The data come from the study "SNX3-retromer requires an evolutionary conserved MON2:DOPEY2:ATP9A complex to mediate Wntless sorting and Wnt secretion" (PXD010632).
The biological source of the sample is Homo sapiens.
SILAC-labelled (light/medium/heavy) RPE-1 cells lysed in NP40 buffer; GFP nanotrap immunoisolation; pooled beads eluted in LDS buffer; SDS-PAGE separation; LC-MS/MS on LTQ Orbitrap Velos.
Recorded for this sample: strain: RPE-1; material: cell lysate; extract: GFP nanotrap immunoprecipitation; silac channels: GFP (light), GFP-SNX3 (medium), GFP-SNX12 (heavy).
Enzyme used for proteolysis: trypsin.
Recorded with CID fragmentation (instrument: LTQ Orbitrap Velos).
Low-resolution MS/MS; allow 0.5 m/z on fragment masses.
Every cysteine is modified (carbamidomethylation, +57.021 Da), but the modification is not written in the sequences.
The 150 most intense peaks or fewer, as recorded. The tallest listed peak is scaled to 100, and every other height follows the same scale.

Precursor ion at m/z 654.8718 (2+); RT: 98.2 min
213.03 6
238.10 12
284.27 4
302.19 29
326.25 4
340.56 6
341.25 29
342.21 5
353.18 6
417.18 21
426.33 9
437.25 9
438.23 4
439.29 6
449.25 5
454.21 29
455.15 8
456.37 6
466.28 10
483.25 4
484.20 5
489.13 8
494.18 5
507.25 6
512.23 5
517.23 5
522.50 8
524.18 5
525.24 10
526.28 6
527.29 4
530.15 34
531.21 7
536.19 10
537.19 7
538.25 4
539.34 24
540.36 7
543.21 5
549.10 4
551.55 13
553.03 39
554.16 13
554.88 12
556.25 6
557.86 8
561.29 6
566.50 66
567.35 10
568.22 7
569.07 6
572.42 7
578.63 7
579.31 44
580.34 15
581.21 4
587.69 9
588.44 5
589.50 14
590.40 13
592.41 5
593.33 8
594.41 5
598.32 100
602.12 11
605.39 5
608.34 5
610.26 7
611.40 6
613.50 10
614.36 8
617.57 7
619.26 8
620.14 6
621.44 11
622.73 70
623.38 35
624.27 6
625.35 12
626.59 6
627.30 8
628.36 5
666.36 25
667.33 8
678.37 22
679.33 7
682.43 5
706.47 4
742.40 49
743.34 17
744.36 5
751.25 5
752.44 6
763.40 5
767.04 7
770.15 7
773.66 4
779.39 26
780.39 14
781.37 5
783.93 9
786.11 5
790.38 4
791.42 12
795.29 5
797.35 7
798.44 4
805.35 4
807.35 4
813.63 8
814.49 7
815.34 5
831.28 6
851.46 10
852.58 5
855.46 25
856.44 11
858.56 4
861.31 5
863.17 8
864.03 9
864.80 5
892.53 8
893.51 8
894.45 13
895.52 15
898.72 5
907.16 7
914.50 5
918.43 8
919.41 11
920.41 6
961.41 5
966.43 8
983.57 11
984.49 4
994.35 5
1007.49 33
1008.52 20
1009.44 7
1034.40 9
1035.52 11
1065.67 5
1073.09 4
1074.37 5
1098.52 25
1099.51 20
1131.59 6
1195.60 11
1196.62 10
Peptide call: IPDQLVILDM(+15.99)K(+8.01) (firm, 99%)
PTMs: oxidation on M10 and a heavy SILAC label on K11
Theoretical neutral mass: 1307.7250 Da
Mass error: +3.1 ppm
Explained intensity: 34%
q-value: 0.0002
From protein: Transmembrane emp24 domain-containing protein 10 (TMED10, P49755)
Protein positions: 117-127
Organism: Homo sapiens
Measured neutral mass: 1307.729 Da
Residues whose order the peaks leave open: M10-K11
Annotation: 302.19 (y2), 417.18 (y3), 530.15 (y4), 742.40 (y6), 855.46 (y7), 983.57 (y8), 1098.52 (y9), 1195.60 (y10), 598.32 (y10 2+), 454.21 (b4), 666.36 (b6), 779.39 (b7), 892.53 (b8), 1007.49 (b9), 512.23 (y4-H2O), 625.35 (y5-H2O), 437.25 (b4-NH3), 455.15 (b4 iso1), 531.21 (y4 iso1), 667.33 (b6 iso1), 743.34 (y6 iso1), 780.39 (b7 iso1), 856.44 (y7 iso1), 984.49 (y8 iso1), 1008.52 (b9 iso1), 1099.51 (y9 iso1), 1196.62 (y10 iso1)